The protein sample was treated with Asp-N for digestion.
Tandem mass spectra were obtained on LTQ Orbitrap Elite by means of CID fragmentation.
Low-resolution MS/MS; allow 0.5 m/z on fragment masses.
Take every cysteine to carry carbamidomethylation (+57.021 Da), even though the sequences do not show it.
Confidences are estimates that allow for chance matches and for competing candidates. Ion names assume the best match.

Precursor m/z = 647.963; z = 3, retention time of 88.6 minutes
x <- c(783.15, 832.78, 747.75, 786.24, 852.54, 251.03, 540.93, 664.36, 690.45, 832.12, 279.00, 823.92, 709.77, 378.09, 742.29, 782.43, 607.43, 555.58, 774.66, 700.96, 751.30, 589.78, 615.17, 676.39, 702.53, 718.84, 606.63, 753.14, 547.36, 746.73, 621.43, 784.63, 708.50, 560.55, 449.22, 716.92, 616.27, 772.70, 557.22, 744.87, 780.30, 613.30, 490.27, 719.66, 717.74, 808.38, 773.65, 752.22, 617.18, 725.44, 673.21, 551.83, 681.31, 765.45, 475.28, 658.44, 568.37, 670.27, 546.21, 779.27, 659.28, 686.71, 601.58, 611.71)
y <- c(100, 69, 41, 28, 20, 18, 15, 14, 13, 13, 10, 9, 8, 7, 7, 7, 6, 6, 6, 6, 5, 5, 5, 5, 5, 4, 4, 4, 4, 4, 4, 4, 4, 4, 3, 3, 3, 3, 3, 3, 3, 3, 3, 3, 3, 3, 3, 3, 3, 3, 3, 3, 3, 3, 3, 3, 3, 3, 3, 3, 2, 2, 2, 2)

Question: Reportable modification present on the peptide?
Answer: Negative.

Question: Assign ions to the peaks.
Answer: y14^2+ 783.15, y15^2+ 832.78, y13^2+ 747.75, a2 or y4^2+ 251.03, y10^2+ 540.93, b11^2+ 664.36, y12^2+ 690.45, b2 279.00, b3 378.09, y6 615.17, b6 676.39, b4 449.22

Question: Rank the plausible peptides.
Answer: DYVANLWTNLHGGHTDE, high, 99%

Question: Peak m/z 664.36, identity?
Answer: At m/z 664.36 the ion is b11^2+, which denotes the first 11 residues (DYVANLWTNLH), charge 2+.

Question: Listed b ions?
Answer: b2, b3, b4, b6 and b11.

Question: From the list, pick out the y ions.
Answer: y6, y10, y12, y13, y14 and y15.

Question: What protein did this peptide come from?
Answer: Eukaryotic translation initiation factor 3 subunit E (int6, O94513), residues 63 to 79.